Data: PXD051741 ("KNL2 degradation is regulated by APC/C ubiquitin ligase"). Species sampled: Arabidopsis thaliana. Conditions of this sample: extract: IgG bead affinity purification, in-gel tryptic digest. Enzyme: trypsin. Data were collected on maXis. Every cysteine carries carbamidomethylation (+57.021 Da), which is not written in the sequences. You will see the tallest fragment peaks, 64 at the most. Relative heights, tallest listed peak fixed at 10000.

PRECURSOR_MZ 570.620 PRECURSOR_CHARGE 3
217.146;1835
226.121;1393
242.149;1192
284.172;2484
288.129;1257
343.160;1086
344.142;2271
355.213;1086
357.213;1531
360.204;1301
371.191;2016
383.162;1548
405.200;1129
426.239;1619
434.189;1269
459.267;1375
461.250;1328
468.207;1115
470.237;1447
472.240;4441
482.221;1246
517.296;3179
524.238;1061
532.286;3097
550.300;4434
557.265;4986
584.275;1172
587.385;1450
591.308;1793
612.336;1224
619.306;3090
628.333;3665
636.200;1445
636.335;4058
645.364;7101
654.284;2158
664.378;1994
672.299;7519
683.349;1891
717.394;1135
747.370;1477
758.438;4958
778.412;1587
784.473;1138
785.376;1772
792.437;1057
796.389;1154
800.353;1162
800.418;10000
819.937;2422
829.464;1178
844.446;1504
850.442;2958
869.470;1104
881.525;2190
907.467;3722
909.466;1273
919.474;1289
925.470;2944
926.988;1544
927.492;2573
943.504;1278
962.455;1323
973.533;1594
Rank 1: ELVHALFDIDSADHK, high
PTMs: none | Intensity explained: 33% | Backbone bonds with an ion: 7 of 14 | Measured neutral mass: 1708.838 Da
Fragment ions:
284.172,y2
344.142,int DID
461.250,b4-18
470.237,y4
524.238,y9^2
532.286,b5-18
550.300,b5
557.265,y5
645.364,b6-18
654.284,y6-18
672.299,y6
785.376,y7
792.437,b7-18
907.467,b8-18
925.470,b8